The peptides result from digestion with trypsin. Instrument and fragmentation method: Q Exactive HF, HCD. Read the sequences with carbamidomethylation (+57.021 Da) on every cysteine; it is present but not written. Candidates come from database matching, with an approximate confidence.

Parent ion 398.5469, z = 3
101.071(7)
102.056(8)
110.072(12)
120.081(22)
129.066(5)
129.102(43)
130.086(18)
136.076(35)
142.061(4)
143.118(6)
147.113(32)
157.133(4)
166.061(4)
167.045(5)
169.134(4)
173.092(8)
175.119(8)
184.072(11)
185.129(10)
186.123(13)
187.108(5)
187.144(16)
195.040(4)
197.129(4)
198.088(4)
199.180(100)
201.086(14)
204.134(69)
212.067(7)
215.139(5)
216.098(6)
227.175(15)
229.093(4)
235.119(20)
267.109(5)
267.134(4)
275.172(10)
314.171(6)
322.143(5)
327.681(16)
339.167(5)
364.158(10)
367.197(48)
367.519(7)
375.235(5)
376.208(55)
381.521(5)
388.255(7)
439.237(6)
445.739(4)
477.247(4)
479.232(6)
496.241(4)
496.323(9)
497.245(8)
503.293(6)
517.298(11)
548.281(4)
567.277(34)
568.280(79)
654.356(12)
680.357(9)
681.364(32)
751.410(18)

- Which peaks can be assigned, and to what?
  102.056	immonium E
110.072	immonium H
129.102	y1-H2O
130.086	y1-NH3
147.113	y1
186.123	y2-H2O
187.108	y2-NH3
204.134	y2
212.067	b2-NH3
229.093	b2
275.172	y3
314.171	internal EIA
327.681	y6^2
376.208	y7^2
388.255	y4
477.247	internal IPHE
517.298	y5
548.281	internal PHEIA
654.356	y6
751.410	y7

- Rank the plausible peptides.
  1. NNTIPHEIAGK - 99%

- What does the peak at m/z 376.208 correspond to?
  The ion observed at m/z 376.208 is y7^2. It represents the last 7 residues (PHEIAGK), charge 2+.

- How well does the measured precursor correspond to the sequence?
  Theoretical m/z 398.5473; mass error -1.0 ppm.

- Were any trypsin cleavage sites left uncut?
  Missed cleavages: none.